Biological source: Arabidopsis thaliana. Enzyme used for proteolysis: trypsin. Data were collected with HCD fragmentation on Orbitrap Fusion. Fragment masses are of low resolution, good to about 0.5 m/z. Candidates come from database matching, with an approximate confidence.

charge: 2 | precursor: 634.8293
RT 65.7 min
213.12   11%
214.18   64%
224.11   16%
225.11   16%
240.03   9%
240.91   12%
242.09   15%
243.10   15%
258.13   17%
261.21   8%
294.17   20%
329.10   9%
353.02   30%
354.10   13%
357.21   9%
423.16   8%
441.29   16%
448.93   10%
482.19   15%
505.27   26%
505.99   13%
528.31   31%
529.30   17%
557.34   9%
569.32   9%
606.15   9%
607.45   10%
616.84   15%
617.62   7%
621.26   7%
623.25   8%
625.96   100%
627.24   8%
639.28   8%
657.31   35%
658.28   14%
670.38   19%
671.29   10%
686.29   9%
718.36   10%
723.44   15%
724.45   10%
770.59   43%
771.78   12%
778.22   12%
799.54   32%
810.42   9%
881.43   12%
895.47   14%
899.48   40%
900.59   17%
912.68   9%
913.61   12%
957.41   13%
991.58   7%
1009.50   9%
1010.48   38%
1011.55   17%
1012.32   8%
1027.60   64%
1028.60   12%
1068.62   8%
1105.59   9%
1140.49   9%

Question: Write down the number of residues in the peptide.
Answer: 10 residues.

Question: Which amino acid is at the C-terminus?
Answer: Lysine (K)

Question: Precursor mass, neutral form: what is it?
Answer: First m/z − 1.00728, then × 2: 1267.644 Da.

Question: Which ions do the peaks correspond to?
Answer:
ion	m/z
y2 +FK	294.17
y3 +F	441.29
y4 +S	528.31
y5 +E	657.31
y6 +L	770.59
y7 +E	899.48
y8 +Q	1027.60
y9 +I	1140.49
b2 +QI	242.09
y3-H2O	423.16
y7-H2O	881.43
y8-H2O	1009.50
y8-NH3	1010.48
b2-H2O	224.11
b4-NH3	482.19
b6-H2O	723.44
b7-H2O	810.42
b8-H2O	957.41
b9-NH3	1105.59
a2	214.18
p-H2O^2	625.96
y5 M+1	658.28
y6 M+1	771.78
y7 M+1	900.59
y8-NH3 M+1	1011.55
y8 M+1	1028.60

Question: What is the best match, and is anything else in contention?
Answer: QIQELESFFK, 99%

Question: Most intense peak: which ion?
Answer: The peak at m/z 625.96 belongs to p-H2O^2, i.e. the whole peptide after loss of water.

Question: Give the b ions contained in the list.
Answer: b2.

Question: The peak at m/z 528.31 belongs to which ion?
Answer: m/z 528.31, ion y4, the last 4 residues (SFFK), charge 1+.

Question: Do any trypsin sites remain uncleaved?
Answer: Zero.